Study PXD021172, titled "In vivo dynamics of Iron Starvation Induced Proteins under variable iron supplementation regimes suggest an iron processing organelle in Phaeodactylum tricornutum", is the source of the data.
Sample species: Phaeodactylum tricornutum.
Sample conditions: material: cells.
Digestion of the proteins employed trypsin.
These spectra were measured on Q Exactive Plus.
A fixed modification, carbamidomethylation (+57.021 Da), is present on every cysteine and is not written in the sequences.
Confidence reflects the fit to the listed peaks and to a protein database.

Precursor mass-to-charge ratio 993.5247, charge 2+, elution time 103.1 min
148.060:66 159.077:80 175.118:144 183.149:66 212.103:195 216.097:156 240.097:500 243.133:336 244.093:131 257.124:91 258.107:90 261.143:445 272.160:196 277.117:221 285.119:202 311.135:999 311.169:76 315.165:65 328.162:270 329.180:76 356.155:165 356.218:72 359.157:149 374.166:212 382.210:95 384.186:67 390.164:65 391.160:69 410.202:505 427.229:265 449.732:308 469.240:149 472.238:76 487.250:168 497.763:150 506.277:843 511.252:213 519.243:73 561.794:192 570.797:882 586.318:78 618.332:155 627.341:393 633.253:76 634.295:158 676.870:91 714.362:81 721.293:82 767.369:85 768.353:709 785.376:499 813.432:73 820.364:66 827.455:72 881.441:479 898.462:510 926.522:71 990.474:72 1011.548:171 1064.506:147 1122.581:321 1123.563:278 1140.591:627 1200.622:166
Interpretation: no confident match
Observed mass: 1985.035 Da